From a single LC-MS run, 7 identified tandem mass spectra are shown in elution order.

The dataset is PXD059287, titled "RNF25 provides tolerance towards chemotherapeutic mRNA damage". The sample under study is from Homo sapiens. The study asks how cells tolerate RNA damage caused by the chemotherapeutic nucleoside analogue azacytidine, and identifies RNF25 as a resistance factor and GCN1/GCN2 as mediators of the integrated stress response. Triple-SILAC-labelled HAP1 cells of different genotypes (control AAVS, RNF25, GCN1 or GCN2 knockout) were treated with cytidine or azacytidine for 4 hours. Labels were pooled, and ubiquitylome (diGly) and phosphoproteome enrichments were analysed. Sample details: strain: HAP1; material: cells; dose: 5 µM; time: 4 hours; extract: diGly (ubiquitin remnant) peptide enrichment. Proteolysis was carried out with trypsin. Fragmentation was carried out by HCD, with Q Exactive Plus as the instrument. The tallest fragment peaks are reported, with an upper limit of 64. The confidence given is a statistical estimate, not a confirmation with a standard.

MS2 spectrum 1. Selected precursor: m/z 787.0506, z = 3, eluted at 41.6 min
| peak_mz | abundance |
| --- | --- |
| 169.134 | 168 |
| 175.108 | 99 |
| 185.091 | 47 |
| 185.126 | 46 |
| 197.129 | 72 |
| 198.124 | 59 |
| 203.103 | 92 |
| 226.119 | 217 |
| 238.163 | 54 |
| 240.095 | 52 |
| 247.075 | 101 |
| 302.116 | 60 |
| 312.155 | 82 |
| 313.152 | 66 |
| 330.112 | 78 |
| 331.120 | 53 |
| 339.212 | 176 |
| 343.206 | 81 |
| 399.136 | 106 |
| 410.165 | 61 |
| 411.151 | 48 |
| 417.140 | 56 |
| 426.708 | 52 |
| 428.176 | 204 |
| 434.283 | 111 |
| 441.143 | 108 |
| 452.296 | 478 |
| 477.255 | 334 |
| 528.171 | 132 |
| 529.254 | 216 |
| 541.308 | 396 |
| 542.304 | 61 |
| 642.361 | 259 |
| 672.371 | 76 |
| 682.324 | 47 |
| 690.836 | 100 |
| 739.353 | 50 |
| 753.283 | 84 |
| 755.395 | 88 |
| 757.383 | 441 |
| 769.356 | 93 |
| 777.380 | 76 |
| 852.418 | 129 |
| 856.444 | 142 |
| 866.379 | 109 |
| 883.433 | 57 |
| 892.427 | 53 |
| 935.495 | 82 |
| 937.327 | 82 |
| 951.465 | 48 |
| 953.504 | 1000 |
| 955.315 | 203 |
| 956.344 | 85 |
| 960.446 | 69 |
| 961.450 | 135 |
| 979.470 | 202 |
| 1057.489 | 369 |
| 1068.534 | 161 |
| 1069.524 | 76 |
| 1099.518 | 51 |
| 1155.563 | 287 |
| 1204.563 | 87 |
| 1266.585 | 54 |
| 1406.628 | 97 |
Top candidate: TTK[+8.0142]IPC[+125.0477]DSPQSDPVDTPTSTK[+8.0142]
Posterior probability: 90%
Organism: Homo sapiens
Peak assignments:
m/z 343.21: y3
m/z 541.31: y5
m/z 642.36: y6
m/z 757.38: y7
m/z 856.44: y8
m/z 953.50: y9
m/z 477.26: y9++
m/z 1068.53: y10
m/z 1155.56: y11
m/z 690.84: y13++
m/z 203.10: b2
m/z 339.21: b3
m/z 452.30: b4
m/z 892.43: b7
m/z 979.47: b8
m/z 1204.56: b10
m/z 1406.63: b12
m/z 238.16: y2-H2O
m/z 935.50: y9-H2O
m/z 1266.59: y12-NH3
m/z 682.32: y13-NH3++
m/z 185.09: b2-H2O
m/z 434.28: b4-H2O
m/z 961.45: b8-H2O
m/z 175.11: a2
m/z 951.47: a8
m/z 169.13: internal PV-CO
m/z 197.13: internal PV
m/z 198.12: internal PQ-CO
m/z 226.12: internal PQ
m/z 312.16: internal DPV
m/z 313.15: internal SPQ
m/z 428.18: internal DSPQ
m/z 441.14: internal PC[+125.0477]D
m/z 753.28: internal PC[+125.0477]DSPQ

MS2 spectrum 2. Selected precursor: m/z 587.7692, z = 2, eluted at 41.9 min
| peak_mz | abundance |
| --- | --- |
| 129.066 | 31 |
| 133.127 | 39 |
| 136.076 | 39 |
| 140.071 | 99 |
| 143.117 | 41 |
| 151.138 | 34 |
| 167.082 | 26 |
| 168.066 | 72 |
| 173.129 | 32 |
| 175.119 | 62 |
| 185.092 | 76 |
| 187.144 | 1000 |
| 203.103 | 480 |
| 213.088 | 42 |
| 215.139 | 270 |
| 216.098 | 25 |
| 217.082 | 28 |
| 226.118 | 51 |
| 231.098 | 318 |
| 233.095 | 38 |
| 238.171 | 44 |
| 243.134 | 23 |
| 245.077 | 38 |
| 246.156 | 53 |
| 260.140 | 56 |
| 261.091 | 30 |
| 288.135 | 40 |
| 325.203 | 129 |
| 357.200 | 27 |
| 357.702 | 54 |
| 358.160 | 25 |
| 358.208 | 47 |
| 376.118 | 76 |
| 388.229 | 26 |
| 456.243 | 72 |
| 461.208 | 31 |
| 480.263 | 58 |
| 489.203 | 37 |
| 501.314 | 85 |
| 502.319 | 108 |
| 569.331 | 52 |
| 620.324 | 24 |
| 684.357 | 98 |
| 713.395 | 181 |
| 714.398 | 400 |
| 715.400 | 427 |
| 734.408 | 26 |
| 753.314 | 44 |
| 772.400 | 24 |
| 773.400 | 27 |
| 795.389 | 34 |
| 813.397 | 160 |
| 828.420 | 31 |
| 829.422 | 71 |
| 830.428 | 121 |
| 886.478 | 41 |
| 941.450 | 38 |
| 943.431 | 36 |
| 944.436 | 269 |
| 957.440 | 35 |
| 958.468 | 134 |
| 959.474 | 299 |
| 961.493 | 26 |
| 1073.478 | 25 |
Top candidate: TEMEDLMSSK(+4)
Posterior probability: 99%
Molecular formula: C46H75[2H]4N11O20S2
Precursor mass error: +3.7 ppm
Bond coverage: 9 of 9
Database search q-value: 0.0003
Organism: Homo sapiens
Peak assignments:
m/z 151.14: y1
m/z 238.17: y2
m/z 325.20: y3
m/z 456.24: y4
m/z 569.33: y5
m/z 684.36: y6
m/z 813.40: y7
m/z 944.44: y8
m/z 1073.48: y9
m/z 231.10: b2
m/z 133.13: y1-H2O
m/z 795.39: y7-H2O
m/z 213.09: b2-H2O
m/z 203.10: a2
m/z 358.16: internal EDL
m/z 376.12: internal MED
m/z 489.20: internal MEDL

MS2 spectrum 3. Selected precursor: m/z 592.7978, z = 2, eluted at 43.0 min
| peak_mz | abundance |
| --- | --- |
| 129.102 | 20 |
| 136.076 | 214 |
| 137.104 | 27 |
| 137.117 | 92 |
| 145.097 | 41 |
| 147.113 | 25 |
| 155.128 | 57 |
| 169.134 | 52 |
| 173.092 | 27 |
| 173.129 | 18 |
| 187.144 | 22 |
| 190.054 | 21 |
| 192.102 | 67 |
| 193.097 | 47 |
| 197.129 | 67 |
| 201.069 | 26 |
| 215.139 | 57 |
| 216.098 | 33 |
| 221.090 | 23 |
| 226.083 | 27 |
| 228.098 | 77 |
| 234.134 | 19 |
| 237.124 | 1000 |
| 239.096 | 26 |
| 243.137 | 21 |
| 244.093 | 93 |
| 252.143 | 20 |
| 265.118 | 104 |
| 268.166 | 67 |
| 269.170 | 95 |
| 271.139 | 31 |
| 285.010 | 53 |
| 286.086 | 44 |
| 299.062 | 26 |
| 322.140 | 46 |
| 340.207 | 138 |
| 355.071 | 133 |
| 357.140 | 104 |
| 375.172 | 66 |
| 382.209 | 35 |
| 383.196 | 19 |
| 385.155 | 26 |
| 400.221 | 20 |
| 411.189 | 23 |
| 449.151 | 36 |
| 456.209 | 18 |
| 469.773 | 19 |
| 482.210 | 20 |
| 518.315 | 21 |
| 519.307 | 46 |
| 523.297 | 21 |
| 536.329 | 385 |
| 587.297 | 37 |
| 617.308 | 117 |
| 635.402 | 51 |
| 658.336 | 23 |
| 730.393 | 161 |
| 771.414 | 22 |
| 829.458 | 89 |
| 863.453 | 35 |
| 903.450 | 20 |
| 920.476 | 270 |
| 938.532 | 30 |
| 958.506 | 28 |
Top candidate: TYGC[+125.0477]VPVANK[+8.0142]
Posterior probability: 90%
Organism: Homo sapiens
Peak assignments:
m/z 155.13: y1
m/z 269.17: y2
m/z 340.21: y3
m/z 536.33: y5
m/z 635.40: y6
m/z 863.45: y7
m/z 920.48: y8
m/z 265.12: b2
m/z 322.14: b3
m/z 137.12: y1-H2O
m/z 252.14: y2-NH3
m/z 519.31: y5-NH3
m/z 903.45: y8-NH3
m/z 237.12: a2
m/z 169.13: internal VP-CO
m/z 197.13: internal VP
m/z 268.17: internal PVA
m/z 286.09: internal GC[+125.0477]
m/z 382.21: internal PVAN
m/z 385.16: internal GC[+125.0477]V
m/z 449.15: internal YGC[+125.0477]
m/z 482.21: internal GC[+125.0477]VP
m/z 136.08: immonium Y

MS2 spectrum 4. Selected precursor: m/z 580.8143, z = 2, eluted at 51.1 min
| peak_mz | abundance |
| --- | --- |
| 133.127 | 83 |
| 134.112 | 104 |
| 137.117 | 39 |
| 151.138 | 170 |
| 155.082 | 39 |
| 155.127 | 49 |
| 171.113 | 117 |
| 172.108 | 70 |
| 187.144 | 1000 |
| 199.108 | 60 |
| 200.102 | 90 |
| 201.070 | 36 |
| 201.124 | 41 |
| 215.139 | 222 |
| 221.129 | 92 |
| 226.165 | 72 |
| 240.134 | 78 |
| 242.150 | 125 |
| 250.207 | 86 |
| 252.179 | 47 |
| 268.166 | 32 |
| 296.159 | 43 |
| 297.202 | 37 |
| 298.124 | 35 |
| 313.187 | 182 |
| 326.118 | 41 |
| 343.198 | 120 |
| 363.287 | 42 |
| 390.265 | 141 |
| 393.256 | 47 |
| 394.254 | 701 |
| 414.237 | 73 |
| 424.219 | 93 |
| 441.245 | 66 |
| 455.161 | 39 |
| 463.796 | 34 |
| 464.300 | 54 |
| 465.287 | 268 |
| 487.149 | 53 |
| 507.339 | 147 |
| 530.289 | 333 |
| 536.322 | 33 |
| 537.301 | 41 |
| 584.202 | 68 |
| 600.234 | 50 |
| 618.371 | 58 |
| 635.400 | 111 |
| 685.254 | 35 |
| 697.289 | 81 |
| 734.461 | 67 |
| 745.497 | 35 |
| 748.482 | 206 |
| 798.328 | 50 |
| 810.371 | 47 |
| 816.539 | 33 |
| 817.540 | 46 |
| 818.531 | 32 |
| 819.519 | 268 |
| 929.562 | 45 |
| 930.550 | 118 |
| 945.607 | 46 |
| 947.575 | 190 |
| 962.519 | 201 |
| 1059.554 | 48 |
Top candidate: TPC[+125.0477]EEILVK[+4.0251]
Posterior probability: 90%
Organism: Homo sapiens
Peak assignments:
m/z 151.14: y1
m/z 250.21: y2
m/z 363.29: y3
m/z 734.46: y6
m/z 962.52: y7
m/z 530.29: y8++
m/z 199.11: b2
m/z 685.25: b5
m/z 798.33: b6
m/z 133.13: y1-H2O
m/z 134.11: y1-NH3
m/z 171.11: a2

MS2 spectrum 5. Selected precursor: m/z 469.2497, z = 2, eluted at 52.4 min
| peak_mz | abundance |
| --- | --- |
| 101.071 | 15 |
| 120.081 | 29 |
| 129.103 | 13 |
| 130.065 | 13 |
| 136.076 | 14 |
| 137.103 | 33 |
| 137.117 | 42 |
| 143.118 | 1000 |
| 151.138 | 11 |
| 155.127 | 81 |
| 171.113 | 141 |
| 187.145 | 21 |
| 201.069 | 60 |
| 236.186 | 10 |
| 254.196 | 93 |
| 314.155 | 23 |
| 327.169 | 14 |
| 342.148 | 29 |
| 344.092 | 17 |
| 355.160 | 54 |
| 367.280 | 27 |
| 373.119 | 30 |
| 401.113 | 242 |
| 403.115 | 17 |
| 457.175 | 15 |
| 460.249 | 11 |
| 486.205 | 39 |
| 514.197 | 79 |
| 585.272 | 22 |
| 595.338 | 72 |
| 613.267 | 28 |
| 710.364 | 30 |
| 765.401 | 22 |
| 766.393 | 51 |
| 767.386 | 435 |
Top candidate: GLGDC[+125.0477]LVK[+8.0142]
Posterior probability: 90%
Peak assignments:
m/z 155.13: y1
m/z 254.20: y2
m/z 367.28: y3
m/z 595.34: y4
m/z 710.36: y5
m/z 767.39: y6
m/z 171.11: b2
m/z 137.12: y1-H2O
m/z 236.19: y2-H2O
m/z 143.12: a2
m/z 460.25: prec-H2O++
m/z 314.16: internal C[+125.0477]L-CO
m/z 342.15: internal C[+125.0477]L
m/z 344.09: internal DC[+125.0477]
m/z 401.11: internal GDC[+125.0477]
m/z 457.18: internal DC[+125.0477]L
m/z 514.20: internal LGDC[+125.0477]

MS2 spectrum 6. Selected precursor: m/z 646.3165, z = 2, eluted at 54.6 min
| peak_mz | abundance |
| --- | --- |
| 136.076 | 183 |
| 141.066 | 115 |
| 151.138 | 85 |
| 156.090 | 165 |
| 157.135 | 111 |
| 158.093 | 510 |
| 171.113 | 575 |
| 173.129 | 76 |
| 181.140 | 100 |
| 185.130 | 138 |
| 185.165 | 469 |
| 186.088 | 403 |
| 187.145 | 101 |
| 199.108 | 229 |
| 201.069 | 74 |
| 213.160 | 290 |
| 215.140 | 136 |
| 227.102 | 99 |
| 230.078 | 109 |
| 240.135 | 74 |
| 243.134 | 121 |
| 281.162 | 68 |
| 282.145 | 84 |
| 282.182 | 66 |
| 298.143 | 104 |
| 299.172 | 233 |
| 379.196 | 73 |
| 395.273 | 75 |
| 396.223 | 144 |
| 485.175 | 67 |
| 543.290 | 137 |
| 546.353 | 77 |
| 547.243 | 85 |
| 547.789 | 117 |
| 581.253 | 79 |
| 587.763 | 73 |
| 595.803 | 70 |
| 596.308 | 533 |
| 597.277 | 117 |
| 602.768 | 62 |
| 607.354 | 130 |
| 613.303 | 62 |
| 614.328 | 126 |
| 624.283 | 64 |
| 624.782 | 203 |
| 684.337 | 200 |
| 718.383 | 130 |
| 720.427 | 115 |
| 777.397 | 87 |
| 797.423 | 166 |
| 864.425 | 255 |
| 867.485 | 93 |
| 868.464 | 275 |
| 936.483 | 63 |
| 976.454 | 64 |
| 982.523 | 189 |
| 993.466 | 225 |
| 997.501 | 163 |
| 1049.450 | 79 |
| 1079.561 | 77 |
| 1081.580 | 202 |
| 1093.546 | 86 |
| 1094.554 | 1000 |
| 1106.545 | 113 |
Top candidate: NALESYAFNMK(+4)
Posterior probability: 99%
Molecular formula: C57H82[2H]4N14O18S
Precursor mass error: -2.5 ppm
Bond coverage: 9 of 10
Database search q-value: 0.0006
Peak assignments:
m/z 151.14: y1
m/z 282.18: y2
m/z 396.22: y3
m/z 543.29: y4
m/z 614.33: y5
m/z 777.40: y6
m/z 864.43: y7
m/z 993.47: y8
m/z 1106.55: y9
m/z 186.09: b2
m/z 299.17: b3
m/z 379.20: y3-NH3
m/z 281.16: b3-H2O
m/z 282.15: b3-NH3
m/z 158.09: a2
m/z 136.08: immonium Y

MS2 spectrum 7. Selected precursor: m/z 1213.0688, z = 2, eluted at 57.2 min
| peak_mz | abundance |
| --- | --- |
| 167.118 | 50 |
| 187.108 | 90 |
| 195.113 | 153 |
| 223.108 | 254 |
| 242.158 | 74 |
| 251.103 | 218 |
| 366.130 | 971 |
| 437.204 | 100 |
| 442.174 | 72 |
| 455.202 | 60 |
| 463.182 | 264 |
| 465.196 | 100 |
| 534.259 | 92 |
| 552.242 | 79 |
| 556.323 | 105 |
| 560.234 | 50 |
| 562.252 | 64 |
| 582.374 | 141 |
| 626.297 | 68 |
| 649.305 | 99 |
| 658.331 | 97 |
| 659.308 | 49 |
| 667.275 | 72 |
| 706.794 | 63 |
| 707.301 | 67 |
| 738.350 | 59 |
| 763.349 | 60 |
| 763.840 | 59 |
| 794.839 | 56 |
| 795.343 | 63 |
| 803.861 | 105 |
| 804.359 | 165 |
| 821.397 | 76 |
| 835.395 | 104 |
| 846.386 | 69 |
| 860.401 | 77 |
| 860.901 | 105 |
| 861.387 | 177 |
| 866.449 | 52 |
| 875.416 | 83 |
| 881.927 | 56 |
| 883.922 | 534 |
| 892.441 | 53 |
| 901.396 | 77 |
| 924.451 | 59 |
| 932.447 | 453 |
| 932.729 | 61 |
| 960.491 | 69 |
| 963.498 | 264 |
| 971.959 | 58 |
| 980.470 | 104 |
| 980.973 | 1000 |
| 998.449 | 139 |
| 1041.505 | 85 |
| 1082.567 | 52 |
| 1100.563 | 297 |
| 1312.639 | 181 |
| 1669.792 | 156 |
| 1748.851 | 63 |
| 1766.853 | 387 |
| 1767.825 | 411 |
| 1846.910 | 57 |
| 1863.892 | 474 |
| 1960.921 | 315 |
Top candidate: SYDVPPPPMEPDHPFYSNISK(+8)
Posterior probability: 99%
Molecular formula: C105[13C]6H157N23[15N]2O34S
Precursor mass error: +1.8 ppm
Bond coverage: 12 of 20
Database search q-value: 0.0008
Peak assignments:
m/z 242.16: y2
m/z 556.32: y5
m/z 866.45: y7
m/z 963.50: y8
m/z 1100.56: y9
m/z 1312.64: y11
m/z 1669.79: y14
m/z 835.40: y14++
m/z 1766.85: y15
m/z 883.92: y15++
m/z 1863.89: y16
m/z 932.45: y16++
m/z 1960.92: y17
m/z 980.97: y17++
m/z 251.10: b2
m/z 366.13: b3
m/z 465.20: b4
m/z 562.25: b5
m/z 659.31: b6
m/z 1082.57: y9-H2O
m/z 1748.85: y15-H2O
m/z 875.42: y15-NH3++
m/z 971.96: y17-H2O++
m/z 738.35: b7-H2O
m/z 223.11: a2
m/z 437.20: a4
m/z 534.26: a5
m/z 167.12: internal PP-CO
m/z 195.11: internal PP
m/z 649.31: internal PPPPME
m/z 667.28: internal PPMEPD